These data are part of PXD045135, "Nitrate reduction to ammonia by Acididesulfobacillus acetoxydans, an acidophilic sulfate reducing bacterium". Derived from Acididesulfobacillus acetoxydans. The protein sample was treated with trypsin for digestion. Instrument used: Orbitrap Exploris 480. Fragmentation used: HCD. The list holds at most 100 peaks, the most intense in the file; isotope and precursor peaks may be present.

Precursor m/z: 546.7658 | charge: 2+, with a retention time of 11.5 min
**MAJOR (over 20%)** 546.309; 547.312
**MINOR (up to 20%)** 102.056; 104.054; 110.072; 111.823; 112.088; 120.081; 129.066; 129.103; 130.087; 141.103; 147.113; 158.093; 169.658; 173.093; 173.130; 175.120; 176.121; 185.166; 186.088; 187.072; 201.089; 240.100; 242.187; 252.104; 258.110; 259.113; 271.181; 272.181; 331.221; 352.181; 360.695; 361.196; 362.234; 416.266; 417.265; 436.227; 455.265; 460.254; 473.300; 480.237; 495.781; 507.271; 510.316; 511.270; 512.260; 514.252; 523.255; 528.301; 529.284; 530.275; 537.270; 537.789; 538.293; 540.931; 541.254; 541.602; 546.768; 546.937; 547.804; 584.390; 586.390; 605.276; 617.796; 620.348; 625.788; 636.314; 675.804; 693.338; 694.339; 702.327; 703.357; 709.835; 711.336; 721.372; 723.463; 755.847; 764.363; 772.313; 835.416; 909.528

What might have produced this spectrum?
1) GEAAAGEAGFGR	strong

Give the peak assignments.
102.056 (imm. E); 112.088 (imm. R-NH3); 120.081 (imm. F); 158.093 (y(1)-NH3); 175.120 (y(1)); 176.121 (y(1) isotope); 187.072 (b(2)); 240.100 (b(3)-H2O); 258.110 (b(3)); 259.113 (b(3) isotope); 436.227 (y(4)); 507.271 (y(5)); 636.314 (y(6)); 693.338 (y(7)); 694.339 (y(7) isotope); 764.363 (y(8)); 835.416 (y(9))

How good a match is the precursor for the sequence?
The expected m/z is 546.7571, making the error +16.0 ppm.

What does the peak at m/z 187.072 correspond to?
What appears at m/z 187.072 is b(2), namely the first 2 residues (GE), charge 1+.

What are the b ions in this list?
b2 and b3.